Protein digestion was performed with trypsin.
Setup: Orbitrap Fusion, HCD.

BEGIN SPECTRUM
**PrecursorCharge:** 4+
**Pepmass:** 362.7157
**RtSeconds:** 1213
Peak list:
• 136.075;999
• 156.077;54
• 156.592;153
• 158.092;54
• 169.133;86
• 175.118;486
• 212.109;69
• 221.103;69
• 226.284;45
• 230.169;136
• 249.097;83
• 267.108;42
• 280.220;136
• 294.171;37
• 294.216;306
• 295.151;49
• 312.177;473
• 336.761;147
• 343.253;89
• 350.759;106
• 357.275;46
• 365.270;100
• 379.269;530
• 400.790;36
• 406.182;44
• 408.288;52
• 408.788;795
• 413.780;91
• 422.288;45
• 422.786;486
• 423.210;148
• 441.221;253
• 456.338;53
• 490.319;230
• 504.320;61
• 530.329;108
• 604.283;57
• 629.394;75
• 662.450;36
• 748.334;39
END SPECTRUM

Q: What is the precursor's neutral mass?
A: The m/z less the proton mass (1.00728), all multiplied by 4, is 1446.834 Da.

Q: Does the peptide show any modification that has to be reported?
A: Yes. To be listed: a TMT 6/10/11-plex tag on the N-terminus and a TMT 6/10/11-plex tag on K1.

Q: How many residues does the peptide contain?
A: The peptide has 8 residues.

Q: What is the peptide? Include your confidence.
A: [TMT6plex]-K[TMT6plex]LGSYEHR
Match confidence: secure, 99%

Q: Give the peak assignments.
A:
immonium Y: 136.075
y2^2+: 156.592
y1-NH3: 158.092
y1: 175.118
y3-H2O^2+: 212.109
whole tag: 230.169
int EH-H2O: 249.097
int EH: 267.108
b1^2+: 294.216
y2-NH3: 295.151
y2: 312.177
b2^2+: 350.759
b3^2+: 379.269
b4-H2O^2+: 413.780
b4^2+: 422.786
y3-H2O: 423.210
y3: 441.221
b5^2+: 504.320
y4: 604.283
y6: 748.334